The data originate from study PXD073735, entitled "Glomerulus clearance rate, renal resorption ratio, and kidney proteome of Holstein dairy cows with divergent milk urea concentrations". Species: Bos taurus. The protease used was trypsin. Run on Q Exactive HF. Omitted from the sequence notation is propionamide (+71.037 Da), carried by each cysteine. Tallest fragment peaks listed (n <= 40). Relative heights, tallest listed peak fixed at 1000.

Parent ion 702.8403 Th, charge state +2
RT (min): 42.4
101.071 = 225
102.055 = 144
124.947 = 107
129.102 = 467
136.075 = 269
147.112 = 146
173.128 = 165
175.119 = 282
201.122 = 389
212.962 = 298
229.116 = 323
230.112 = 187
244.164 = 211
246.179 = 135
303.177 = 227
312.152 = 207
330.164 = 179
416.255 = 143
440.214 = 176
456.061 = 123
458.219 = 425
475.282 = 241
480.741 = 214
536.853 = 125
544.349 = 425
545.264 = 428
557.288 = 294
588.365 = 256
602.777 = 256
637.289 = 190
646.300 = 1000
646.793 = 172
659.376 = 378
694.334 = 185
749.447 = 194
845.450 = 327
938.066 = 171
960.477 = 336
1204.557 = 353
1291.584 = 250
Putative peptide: ISDEDWDKIQR
Reliability: 0.99
Theoretical neutral mass: 1403.6681 Da | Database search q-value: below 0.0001
Labelled peaks:
immonium Q	101.07
immonium E	102.06
a2+	173.13
y1+	175.12
b2+	201.12
y2+	303.18
y3+	416.26
y7++	480.74
y4+	544.35
y8++	545.26
y9++	602.78
y10-H2O++	637.29
y10++	646.30
y5+	659.38
precursor-NH3++	694.33
y6+	845.45
y7+	960.48
y9+	1204.56
y10+	1291.58